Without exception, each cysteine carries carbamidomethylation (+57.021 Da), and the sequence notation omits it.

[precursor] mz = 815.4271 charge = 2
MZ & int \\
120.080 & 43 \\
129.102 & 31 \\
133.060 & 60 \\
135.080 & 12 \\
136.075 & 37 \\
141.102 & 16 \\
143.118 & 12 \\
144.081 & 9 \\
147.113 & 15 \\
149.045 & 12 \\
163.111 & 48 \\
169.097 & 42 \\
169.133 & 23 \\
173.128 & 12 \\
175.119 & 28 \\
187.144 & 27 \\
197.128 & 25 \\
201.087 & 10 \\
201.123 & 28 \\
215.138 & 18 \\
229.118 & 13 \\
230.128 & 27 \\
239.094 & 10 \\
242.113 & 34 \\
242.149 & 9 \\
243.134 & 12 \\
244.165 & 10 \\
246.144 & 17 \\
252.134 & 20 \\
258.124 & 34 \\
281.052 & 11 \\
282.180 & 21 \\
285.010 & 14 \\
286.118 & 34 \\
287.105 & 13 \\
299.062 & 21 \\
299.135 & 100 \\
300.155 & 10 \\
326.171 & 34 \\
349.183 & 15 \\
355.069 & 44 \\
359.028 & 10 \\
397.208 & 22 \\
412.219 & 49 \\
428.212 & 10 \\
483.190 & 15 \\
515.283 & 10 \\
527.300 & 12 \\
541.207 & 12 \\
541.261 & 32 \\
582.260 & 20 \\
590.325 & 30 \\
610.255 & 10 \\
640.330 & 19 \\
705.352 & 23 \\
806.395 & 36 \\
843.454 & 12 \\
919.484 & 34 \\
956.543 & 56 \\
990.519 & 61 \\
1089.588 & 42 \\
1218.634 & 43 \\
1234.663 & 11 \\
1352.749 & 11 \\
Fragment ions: 175.12 y1, 242.11 b2, 299.14 b3, 300.16 int GLE, 349.18 y3, 412.22 b4, 428.21 int QGLE, 541.26 b5, 590.33 y5, 640.33 b6, 705.35 y6, 806.40 y7, 919.48 y8, 990.52 y9, 1089.59 y10, 1218.63 y11
Assignment: (ac)-AQGLEVALTDLQSSR
Estimated probability: 99%
Theoretical neutral mass: 1628.8370 Da
Intensity explained: 36%
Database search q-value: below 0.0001
Protein match: Protein-glutamine gamma-glutamyltransferase 5 (TGM5, O43548)
Location: 2-16
Protein's organism: Homo sapiens
Measured neutral mass: 1628.840 Da

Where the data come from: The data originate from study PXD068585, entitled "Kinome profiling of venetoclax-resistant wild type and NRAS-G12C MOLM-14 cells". Species sampled: Homo sapiens. Conditions of this sample: strain: MOLM-14; material: cells; genotype: NRAS G12C; extract: multiplexed kinase inhibitor bead enrichment. The sample was digested using trypsin. MS2 spectra: HCD, acquired on Q Exactive HF.